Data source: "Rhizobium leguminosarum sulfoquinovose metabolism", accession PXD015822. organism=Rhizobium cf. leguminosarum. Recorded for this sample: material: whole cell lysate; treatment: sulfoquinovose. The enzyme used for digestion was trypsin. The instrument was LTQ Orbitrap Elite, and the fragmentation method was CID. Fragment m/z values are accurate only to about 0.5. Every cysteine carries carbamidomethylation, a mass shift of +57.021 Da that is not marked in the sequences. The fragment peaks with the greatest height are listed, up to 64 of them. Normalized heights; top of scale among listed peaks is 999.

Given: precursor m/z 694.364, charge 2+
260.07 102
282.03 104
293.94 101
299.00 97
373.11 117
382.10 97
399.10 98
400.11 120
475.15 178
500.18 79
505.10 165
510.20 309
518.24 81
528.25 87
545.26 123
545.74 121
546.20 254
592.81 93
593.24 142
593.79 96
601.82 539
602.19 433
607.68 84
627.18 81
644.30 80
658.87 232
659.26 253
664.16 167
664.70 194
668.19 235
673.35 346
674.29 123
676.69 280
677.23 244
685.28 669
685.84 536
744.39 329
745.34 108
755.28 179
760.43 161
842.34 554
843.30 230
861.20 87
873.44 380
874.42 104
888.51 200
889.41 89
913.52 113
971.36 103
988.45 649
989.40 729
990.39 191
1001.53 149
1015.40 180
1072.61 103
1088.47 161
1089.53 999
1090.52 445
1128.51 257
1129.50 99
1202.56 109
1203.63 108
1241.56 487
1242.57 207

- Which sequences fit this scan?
  ANLTDEAYHLIK, very high, 99%

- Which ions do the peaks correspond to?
  260.07 → y2
282.03 → b3-NH3
299.00 → b3
373.11 → y3 or y6^2+
382.10 → b4-H2O
400.11 → b4
500.18 → b9-NH3^2+
510.20 → y4
545.26 → y9^2+
601.82 → y10^2+
627.18 → b6-NH3
644.30 → b6
658.87 → y11^2+
673.35 → y5
674.29 → y5 isotope
685.28 → p-H2O^2+
744.39 → y6
745.34 → y6 isotope
873.44 → y7
874.42 → y7 isotope
988.45 → y8
1015.40 → b9
1089.53 → y9
1090.52 → y9 isotope
1128.51 → b10
1129.50 → b10 isotope
1202.56 → y10
1241.56 → b11
1242.57 → b11 isotope

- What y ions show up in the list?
  y2, y4, y5, y6, y7, y8, y9, y10 and y11.

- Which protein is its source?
  Transcription termination/antitermination protein NusG (nusG, A0A1S9G536, Rhizobium laguerreae), residues 69 to 80 (other genes whose proteins hold it: 1).